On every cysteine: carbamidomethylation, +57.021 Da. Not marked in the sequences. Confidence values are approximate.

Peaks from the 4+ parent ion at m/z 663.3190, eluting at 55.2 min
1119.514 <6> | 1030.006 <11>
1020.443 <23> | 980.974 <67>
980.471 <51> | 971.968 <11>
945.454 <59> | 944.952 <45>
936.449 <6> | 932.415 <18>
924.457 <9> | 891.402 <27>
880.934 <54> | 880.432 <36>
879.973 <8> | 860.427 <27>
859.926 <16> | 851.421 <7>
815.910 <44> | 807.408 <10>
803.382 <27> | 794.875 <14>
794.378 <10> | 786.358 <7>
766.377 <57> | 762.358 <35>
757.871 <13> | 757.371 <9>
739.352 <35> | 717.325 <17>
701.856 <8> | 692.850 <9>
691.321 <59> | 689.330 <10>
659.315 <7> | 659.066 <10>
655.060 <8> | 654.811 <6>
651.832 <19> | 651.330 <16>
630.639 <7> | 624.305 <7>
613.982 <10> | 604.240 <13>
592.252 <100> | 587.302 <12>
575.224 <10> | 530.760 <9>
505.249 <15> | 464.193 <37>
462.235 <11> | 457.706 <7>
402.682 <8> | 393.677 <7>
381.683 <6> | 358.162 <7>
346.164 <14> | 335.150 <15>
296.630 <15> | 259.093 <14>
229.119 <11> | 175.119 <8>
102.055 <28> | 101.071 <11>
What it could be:
* (+43.01)-KKMDADLSQLQTEVEEAVQECR (prob. 0.99)
Elemental formula: C107H180N32O42S2
Calculated monoisotopic mass: 2649.2374 Da
Cleavages seen: 13 of 21
Source protein: Myosin-7 (MYH7, P12883)
Position in protein: 1728-1749
Precursor neutral mass: 2649.247 Da
Assigned peaks:
* 101.071 = imm Q
* 102.055 = imm E
* 175.119 = y1+
* 229.119 = internal-DL
* 259.093 = internal-EE
* 296.630 = y4++
* 335.150 = y2+
* 346.164 = y5++
* 358.162 = b6-NH3++
* 381.683 = y6++
* 464.193 = y3+
* 530.760 = b9++
* 575.224 = y4-NH3+
* 587.302 = b10++
* 592.252 = y4+
* 651.330 = b11++
* 651.832 = b11++ M+1
* 659.066 = precursor-NH3++++
* 659.315 = precursor-NH3++++ M+1
* 691.321 = y5+
* 692.850 = b12-H2O++
* 701.856 = b12++
* 757.371 = b13-H2O++
* 757.871 = b13-H2O++ M+1
* 762.358 = y6+
* 766.377 = b13++
* 815.910 = b14++
* 880.432 = b15++
* 880.934 = b15++ M+1
* 891.402 = y7+
* 944.952 = b16++
* 945.454 = b16++ M+1
* 971.968 = b17-NH3++
* 980.471 = b17++
* 980.974 = b17++ M+1
* 1020.443 = y8+
* 1030.006 = b18++
* 1119.514 = y9+

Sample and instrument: Sample species: Homo sapiens. Conditions of this sample: clinical group: histologically normal; time: adult; material: heart; extract: SDS-PAGE gel protein fractionation; method: gel fractionation, LTQ Orbitrap Velos; fraction: 03. Digestion enzyme: trypsin. Spectra were acquired by HCD fragmentation.